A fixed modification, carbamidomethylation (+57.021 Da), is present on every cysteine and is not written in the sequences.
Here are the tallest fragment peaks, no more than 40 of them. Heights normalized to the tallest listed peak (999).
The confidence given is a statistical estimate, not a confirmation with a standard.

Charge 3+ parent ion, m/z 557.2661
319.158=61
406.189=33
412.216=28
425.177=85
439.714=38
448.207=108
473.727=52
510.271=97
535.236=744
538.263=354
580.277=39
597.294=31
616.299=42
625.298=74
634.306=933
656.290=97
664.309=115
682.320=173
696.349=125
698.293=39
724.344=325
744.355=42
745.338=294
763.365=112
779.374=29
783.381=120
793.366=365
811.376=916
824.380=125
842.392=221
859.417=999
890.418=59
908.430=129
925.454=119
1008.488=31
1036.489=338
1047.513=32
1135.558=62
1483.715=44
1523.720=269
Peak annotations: 859.417 -> y8 | 634.306 -> y6 | 811.376 -> b7 | 535.236 -> y5 | 793.366 -> b7-H2O | 538.263 -> b5 | 1036.489 -> b9 | 724.344 -> b6 | 745.338 -> y7-NH3 | 842.392 -> y8-NH3 | 908.430 -> b8 | 696.349 -> a6 | 783.381 -> a7 | 448.207 -> y4 | 510.271 -> a5 | 656.290 -> PQVSED internal | 425.177 -> b4 | 1135.558 -> b10 | 319.158 -> y3 | 890.418 -> b8-H2O | 473.727 -> y9++ | 1483.715 -> y13 | 616.299 -> y6-H2O | 744.355 -> y7-H2O | 406.189 -> b7++ | 1008.488 -> a9 | 412.216 -> SPQV internal
Putative peptide: GETHLWSPQVSEDGK
P(correct): 0.99
Formula: C72H108N20O26 | Error: +1.3 ppm | Intensity explained: 85% | Bonds covered: 10 of 14 | Taxon: Homo sapiens | Precursor neutral mass: 1668.776 Da | Order not shown by the fragments: G1-E2, T3-H4, D13-K15

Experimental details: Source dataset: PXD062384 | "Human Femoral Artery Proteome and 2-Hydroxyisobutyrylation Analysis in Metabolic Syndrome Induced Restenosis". Origin (species): Homo sapiens. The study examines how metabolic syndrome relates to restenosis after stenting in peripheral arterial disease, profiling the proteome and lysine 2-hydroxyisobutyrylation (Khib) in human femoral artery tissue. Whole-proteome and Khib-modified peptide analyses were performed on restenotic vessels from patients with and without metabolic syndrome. Digestion protease: trypsin. Instrument for these spectra: timsTOF Pro. These are deconvoluted peaks, so an ion of higher charge, the precursor included, can appear at its 1+ m/z.